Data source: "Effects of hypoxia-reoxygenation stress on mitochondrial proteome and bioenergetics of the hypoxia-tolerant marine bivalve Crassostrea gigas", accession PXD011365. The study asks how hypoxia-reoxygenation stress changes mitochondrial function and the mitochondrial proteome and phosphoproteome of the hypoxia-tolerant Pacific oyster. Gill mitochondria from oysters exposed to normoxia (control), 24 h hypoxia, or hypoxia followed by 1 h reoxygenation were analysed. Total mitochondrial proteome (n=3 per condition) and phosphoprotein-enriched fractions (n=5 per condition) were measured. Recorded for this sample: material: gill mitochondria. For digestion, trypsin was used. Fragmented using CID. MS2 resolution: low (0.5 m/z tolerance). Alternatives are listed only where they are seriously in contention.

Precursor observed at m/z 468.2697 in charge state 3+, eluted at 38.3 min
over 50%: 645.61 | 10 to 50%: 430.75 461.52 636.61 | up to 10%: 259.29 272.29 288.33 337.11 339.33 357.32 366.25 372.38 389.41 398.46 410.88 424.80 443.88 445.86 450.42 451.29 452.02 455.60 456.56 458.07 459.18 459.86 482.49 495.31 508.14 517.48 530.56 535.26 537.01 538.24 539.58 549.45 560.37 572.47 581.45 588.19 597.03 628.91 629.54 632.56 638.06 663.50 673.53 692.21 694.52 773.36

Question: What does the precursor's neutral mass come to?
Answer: From (m/z − 1.00728) × 3 we get 1401.787 Da.

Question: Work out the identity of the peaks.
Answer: 430.75: y11+++, 539.58: y9++, 597.03: y10++, 628.91: b11++, 636.61: y11-H2O++, 645.61: y11++

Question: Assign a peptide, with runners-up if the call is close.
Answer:
1. IPDKAFVDKLEK 99%

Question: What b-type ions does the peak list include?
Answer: b11.